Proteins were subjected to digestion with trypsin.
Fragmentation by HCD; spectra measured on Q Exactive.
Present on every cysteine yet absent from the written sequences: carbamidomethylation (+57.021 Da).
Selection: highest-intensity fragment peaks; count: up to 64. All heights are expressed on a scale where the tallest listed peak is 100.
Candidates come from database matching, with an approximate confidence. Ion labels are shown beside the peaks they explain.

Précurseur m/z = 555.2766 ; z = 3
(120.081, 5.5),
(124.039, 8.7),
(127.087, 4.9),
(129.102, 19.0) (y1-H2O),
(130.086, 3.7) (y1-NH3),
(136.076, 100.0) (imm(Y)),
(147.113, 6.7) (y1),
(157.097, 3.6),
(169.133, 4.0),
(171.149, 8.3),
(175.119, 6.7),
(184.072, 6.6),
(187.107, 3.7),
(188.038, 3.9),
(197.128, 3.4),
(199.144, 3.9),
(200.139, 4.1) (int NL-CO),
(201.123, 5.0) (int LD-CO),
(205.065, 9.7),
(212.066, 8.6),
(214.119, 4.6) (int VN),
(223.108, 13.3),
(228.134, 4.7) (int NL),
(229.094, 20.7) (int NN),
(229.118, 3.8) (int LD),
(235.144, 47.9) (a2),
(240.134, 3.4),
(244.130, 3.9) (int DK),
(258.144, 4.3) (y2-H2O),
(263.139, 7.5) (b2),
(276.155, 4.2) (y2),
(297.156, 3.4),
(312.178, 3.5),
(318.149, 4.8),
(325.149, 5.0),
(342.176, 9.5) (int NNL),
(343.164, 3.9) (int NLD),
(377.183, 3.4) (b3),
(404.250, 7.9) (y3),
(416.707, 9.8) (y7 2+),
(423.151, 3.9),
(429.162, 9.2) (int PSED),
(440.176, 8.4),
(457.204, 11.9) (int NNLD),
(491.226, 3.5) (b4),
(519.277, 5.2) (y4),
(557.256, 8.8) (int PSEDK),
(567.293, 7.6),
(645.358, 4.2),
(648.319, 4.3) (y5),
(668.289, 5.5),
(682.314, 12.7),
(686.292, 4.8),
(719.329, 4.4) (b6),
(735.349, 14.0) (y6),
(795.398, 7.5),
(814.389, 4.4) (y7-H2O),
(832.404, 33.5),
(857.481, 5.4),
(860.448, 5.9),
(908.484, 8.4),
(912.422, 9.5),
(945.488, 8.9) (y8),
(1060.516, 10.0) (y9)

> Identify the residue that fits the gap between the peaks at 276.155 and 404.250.
The residue matching the gap of 128.095 is lysine (K), residue mass 128.095.

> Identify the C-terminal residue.
Lysine, K.

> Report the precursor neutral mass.
Neutral mass = 3 × (m/z − 1.00728) = 1662.808 Da.

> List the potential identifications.
1. YVNNLDLPSEDKEK [99%]

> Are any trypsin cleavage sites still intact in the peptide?
Missed cleavage count: 1; located after K12.

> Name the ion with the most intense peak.
You are looking at imm(Y) at m/z 136.076, which corresponds to the immonium ion of tyrosine.